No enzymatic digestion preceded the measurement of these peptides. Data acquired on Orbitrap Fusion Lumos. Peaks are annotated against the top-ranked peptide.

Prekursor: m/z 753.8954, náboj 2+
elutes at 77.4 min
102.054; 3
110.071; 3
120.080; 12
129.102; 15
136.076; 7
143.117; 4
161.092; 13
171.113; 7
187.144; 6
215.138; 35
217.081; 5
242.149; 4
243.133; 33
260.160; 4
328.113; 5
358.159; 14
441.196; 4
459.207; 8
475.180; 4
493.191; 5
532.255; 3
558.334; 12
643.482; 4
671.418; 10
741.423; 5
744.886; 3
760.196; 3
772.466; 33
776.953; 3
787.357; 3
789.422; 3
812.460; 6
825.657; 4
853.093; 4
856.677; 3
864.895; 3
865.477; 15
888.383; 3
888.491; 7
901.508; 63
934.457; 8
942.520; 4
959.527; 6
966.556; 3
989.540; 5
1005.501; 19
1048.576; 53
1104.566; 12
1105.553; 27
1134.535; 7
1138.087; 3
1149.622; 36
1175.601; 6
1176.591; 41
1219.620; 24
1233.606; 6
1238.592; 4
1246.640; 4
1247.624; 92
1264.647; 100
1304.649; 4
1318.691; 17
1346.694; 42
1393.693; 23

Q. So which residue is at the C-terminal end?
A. Alanine, i.e. A.

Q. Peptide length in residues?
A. Peptide length = 14 residues.

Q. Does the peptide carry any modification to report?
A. No, none.

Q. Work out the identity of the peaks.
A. [(102.054, "immonium E"), (120.080, "immonium F"), (143.117, "int(AV-28)"), (161.092, "y2"), (171.113, "int(AV)"), (215.138, "a2"), (217.081, "int(DT)"), (242.149, "y3-18"), (243.133, "b2"), (260.160, "y3"), (358.159, "b3"), (441.196, "b4-18"), (459.207, "b4"), (493.191, "int(EDTF)"), (558.334, "y6"), (671.418, "y7"), (744.886, "p-18^2"), (772.466, "y8"), (901.508, "y9"), (1048.576, "y10"), (1105.553, "b9"), (1149.622, "y11"), (1176.591, "b10"), (1246.640, "y12-18"), (1247.624, "b11"), (1264.647, "y12"), (1318.691, "a12"), (1346.694, "b12"), (1393.693, "y13")]

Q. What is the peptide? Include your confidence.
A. IEDTFETLRAAVAA, 0.99